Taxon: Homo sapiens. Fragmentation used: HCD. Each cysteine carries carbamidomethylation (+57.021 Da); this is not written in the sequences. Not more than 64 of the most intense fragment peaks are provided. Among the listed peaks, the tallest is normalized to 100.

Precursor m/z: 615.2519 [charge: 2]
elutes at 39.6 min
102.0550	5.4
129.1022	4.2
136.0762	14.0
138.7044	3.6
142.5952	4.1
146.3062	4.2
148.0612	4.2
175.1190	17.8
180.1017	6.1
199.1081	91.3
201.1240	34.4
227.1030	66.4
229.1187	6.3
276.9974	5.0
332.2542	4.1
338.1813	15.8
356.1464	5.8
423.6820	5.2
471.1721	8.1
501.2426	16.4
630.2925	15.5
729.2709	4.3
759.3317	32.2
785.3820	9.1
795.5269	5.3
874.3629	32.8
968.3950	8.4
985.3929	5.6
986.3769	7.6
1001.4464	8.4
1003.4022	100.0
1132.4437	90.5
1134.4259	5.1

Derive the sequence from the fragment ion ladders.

Taking the precursor at m/z 615.2519 with its charge of 2+, we get a neutral mass of 1228.489 Da.

We read the y series from the C-terminus, starting from water plus a proton (19.018):
y1 175.1190: +156.1012 = R
y2 338.1813: +163.0623 = Y
y3 501.2426: +163.0613 = Y
y4 630.2925: +129.0499 = E
y5 759.3317: +129.0392 = E
y6 874.3629: +115.0312 = D
y7 1003.4022: +129.0393 = E
y8 1132.4437: +129.0415 = E
Delta mass, final y ion to intact peptide (MH+): 97.05 = P

b series read N-terminus first; origin at a proton (1.007):
b2 227.1030: +226.0957 = tentatively E + P, order unknown
b3 356.1464: +129.0434 = E
b4 471.1721: +115.0257 = D

The peptide assignment is PEEDEEYYR, for which the calculated mass is 1228.488 Da.

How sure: 99%
Explained peaks:
102.0550	imm E
136.0762	imm Y
175.1190	y1
199.1081	a2
227.1030	b2
338.1813	y2
356.1464	b3
471.1721	b4
501.2426	y3
630.2925	y4
759.3317	y5
874.3629	y6
985.3929	y7-H2O
986.3769	y7-NH3
1003.4022	y7
1132.4437	y8